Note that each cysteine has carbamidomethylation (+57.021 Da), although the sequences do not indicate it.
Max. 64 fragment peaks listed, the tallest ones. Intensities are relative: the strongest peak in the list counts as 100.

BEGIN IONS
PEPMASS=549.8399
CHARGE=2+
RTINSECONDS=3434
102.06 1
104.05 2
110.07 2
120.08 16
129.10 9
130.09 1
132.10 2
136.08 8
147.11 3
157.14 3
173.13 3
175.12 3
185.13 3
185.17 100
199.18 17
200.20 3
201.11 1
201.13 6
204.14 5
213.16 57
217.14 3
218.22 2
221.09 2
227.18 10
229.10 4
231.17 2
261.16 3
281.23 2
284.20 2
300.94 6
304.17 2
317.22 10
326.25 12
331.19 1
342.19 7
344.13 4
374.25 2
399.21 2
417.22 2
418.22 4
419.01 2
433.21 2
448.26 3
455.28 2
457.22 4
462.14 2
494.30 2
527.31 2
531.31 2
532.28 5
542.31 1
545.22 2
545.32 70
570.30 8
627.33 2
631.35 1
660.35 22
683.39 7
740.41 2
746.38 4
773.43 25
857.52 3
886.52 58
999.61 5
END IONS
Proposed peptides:
* VILLDPMLGK - 99%
Mods: none | Bond coverage: 9 of 9 | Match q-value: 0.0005 | Protein: MBL fold metallo-hydrolase (RAK27_10175, A0AAW9JTX6)
Peaks accounted for: a2 = 185.17 | y5 = 545.32 | y8 = 886.52 | b2 = 213.16 | y7 = 773.43 | y6 = 660.35 | int IL-CO = 199.18 | b3 = 326.25 | y3 = 317.22 | int IL = 227.18 | y1-H2O = 129.10 | int PML = 342.19 | y9 = 999.61 | y2 = 204.14 | int LDPM = 457.22 | int DPM = 344.13 | int PM = 229.10 | y1 = 147.11 | y4 = 448.26 | immonium M = 104.05 | int PMLG = 399.21 | int PM-CO = 201.11 | y1-NH3 = 130.09

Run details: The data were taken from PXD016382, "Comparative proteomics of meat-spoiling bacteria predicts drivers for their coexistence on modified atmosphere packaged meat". The sample: material: bacterial cells; medium: meat simulation medium; time: exponential growth phase. Cleaved with trypsin. Fragmentation was carried out by HCD, with Q Exactive HF-X as the instrument.